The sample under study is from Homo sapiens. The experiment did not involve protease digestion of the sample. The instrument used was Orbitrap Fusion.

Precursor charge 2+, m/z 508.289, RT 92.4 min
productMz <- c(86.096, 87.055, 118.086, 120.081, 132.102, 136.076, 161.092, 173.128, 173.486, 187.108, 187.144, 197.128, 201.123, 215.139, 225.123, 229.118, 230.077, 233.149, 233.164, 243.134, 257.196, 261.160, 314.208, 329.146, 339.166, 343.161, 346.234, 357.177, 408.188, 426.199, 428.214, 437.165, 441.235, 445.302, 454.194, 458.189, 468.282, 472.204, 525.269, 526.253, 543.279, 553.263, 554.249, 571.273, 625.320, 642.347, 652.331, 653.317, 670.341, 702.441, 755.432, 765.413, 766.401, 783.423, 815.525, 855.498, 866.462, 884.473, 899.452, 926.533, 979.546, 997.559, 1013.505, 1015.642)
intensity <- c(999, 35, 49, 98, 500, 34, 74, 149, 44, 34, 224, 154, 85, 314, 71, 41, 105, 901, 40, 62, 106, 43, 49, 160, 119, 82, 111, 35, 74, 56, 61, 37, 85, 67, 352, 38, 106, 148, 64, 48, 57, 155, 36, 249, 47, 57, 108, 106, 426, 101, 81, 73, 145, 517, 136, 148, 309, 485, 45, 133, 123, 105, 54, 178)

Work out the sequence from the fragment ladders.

The precursor has m/z 508.289 and charge 2+, which gives a neutral mass of 1014.563 Da.

With water plus a proton (19.018) as the starting point, the y ladder from the C-terminus reads:
y1 132.102: +113.084 = L/I
y2 233.149: +101.047 = T
y3 346.234: +113.085 = L/I
y4 445.302: +99.068 = V
Going from the last y ion to the whole peptide (MH+): 570.27 = residues left unassigned

b ladder from the N-terminus, baseline proton = 1.007:
b2 243.134: +242.127 = a gap that may be E + L/I, or K + N (this step gives no order)
b3 357.177: +114.043 = N
b4 472.204: +115.027 = D
b5 571.273: +99.069 = V
b6 670.341: +99.068 = V
b7 783.423: +113.082 = L/I
b8 884.473: +101.050 = T
Last b ion to MH+ minus water: 113.09 = L/I

That gives [gap 242.127]NDVVLTL; these steps do not settle the rest. L stands for leucine or isoleucine, which have the same mass.

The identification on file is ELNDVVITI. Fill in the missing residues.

242.127 Da is EL, whose residues add up to 242.127.
Whole peptide: calculated 1014.560 Da, measured 1014.563.

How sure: 99%
Assigned peaks:
132.102,y1
233.149,y2
346.234,y3
445.302,y4
243.134,b2
357.177,b3
472.204,b4
571.273,b5
670.341,b6
783.423,b7
884.473,b8
755.432,y7-H2O
225.123,b2-H2O
339.166,b3-H2O
454.194,b4-H2O
553.263,b5-H2O
554.249,b5-NH3
652.331,b6-H2O
653.317,b6-NH3
765.413,b7-H2O
766.401,b7-NH3
866.462,b8-H2O
215.139,a2
543.279,a5
642.347,a6
230.077,internal ND
314.208,internal VIT
329.146,internal NDV
343.161,internal LND
428.214,internal NDVV
86.096,immonium L/I
87.055,immonium N